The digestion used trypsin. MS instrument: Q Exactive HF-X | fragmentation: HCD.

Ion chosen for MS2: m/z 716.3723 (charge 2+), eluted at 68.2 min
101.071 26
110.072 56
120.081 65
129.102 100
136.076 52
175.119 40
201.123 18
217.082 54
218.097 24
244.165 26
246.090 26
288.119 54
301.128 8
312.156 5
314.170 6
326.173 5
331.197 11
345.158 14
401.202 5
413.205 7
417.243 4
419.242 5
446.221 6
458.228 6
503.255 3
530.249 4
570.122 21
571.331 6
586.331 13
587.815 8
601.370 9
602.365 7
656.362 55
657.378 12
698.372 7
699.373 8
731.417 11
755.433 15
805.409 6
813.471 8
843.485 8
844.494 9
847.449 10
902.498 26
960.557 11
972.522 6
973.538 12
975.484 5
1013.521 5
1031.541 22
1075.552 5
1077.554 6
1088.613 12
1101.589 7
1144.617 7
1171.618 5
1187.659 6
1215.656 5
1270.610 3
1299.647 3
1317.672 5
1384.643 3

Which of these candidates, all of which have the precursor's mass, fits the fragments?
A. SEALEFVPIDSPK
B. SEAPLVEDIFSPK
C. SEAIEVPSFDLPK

Choice A, SEALEFVPIDSPK.

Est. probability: 99%
Ions assigned: 120.081: imm. F, 129.102: y1-H2O, 217.082: b2, 244.165: y2, 288.119: b3, 314.170: y3-NH3, 326.173: int PID, 331.197: y3, 401.202: b4, 413.205: int PIDS, 446.221: y4, 530.249: b5, 656.362: y6, 755.433: y7, 902.498: y8, 1013.521: y9-H2O, 1031.541: y9, 1144.617: y10, 1215.656: y11